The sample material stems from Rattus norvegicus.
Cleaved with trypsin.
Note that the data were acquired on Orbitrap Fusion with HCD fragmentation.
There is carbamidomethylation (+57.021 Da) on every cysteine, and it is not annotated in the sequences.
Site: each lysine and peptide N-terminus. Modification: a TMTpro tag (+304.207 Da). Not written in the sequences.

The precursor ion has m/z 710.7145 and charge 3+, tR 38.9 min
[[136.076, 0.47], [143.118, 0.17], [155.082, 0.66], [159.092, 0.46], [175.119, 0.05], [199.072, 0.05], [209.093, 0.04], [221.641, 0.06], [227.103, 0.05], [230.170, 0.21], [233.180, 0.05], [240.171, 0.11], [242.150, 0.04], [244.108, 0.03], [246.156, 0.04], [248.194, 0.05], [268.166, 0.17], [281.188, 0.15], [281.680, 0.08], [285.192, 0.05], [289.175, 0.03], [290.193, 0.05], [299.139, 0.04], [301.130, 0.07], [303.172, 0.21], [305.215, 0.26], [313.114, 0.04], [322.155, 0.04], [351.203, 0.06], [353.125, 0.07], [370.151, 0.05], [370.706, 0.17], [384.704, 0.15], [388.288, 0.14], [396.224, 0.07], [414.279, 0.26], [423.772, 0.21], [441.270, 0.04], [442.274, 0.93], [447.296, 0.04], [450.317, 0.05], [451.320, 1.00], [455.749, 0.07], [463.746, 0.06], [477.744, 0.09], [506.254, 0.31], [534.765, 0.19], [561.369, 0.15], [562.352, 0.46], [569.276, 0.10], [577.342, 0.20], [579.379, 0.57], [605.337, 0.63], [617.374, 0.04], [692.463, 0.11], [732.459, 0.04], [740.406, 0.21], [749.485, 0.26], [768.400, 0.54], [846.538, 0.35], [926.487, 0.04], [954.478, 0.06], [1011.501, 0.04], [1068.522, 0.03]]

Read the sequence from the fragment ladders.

Since the precursor at m/z 710.7145 has charge 3+, its neutral mass is 2129.122 Da.

Reading from the C-terminal end, the y series starts at water plus a proton (19.018):
y1 451.320: +432.302 = K(+304.21)
y2 579.379: +128.059 = Q
y3 692.463: +113.084 = L/I
y4 749.485: +57.022 = G
y5 846.538: +97.053 = P
MH+ - last y ion: 1283.59 = a stretch of undetermined residues

b ladder, read from the N-terminal end, beginning with a proton (1.007):
b1 442.274: +441.267 = H with the terminal +304.21
b2 605.337: +163.063 = Y
b3 768.400: +163.063 = Y
b4 954.478: +186.078 = W
b5 1011.501: +57.023 = G
b6 1068.522: +57.021 = G

Across the two ladders, b 1068.522 to the complement of y 846.538: 216.08 = possibly D + T, or E + S (order not shown)

Reading, N- to C-terminus: HYYWGG<216.08>PGLQK (unresolved stretches are given as masses). Read L as L or I.

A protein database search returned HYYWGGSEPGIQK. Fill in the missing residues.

SE accounts for the 216.08 gap (calc. 216.075).
The peptide's calculated mass is 2129.119 Da.

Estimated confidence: 99%
Labelled peaks: {"imm. Y": 136.076, "int. PG": 155.082, "imm. W": 159.092, "int. EP-H2O": 209.093, "b1²⁺": 221.641, "int. EP": 227.103, "int. IQ": 242.150, "int. WG": 244.108, "int. PGI": 268.166, "y2-NH3²⁺": 281.680, "y2²⁺": 290.193, "int. WGG": 301.130, "b2²⁺": 303.172, "intact tag": 305.215, "b3²⁺": 384.704, "int. PGIQ": 396.224, "a1": 414.279, "y5²⁺": 423.772, "b1": 442.274, "y1": 451.320, "b4²⁺": 477.744, "b5²⁺": 506.254, "b6²⁺": 534.765, "y2-H2O": 561.369, "y2-NH3": 562.352, "b7-H2O²⁺": 569.276, "a2": 577.342, "y2": 579.379, "b2": 605.337, "y3": 692.463, "y4-NH3": 732.459, "a3": 740.406, "y4": 749.485, "b3": 768.400, "y5": 846.538, "a4": 926.487, "b4": 954.478, "b5": 1011.501, "b6": 1068.522}